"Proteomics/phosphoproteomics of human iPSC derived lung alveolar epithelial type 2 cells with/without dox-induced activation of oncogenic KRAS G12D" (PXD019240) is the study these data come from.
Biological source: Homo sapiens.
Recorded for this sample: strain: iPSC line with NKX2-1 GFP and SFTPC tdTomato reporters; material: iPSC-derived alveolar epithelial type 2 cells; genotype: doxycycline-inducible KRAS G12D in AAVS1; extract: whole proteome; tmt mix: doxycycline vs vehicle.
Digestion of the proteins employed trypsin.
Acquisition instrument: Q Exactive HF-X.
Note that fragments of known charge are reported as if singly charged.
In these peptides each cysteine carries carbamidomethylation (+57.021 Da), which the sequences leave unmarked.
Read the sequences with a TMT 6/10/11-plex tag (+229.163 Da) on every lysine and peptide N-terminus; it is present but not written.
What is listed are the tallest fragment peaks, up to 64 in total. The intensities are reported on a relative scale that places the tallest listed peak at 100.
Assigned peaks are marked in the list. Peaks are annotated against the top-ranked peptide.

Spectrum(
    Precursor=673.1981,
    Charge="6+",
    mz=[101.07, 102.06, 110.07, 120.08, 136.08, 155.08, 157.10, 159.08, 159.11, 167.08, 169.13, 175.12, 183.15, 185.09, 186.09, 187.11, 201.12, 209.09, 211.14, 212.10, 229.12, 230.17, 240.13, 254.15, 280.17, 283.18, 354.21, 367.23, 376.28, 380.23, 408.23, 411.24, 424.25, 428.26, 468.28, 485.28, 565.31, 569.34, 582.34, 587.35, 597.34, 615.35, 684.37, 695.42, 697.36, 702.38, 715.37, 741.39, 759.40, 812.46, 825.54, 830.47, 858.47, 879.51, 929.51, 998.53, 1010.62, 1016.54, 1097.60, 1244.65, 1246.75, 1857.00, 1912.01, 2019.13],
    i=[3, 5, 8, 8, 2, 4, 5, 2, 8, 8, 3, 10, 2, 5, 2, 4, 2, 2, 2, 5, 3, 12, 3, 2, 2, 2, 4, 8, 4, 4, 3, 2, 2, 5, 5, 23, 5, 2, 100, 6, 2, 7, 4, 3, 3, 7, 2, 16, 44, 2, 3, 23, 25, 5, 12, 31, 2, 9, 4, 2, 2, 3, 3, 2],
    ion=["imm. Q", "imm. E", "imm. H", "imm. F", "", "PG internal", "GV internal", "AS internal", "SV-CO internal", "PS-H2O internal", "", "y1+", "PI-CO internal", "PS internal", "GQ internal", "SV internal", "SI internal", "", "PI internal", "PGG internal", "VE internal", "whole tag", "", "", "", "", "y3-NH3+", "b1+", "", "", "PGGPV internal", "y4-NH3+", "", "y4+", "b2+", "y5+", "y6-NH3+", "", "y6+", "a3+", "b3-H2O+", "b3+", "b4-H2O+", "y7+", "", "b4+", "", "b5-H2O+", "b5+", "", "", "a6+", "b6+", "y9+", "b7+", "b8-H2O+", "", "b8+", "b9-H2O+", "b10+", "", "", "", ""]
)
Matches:
* HTFSGVASVESSSGEAFHVGKTPIVGQPSIPGGPVR (highly likely)
Formula: C174[13C]8H287N47[15N]2O54
Calculated monoisotopic mass: 4033.1427 Da
Precursor error: +0.6 ppm
Intensity explained: 90%
Source protein: Alpha-2-HS-glycoprotein (AHSG, P12763)
Residues: 313-348
Protein's organism: Bos taurus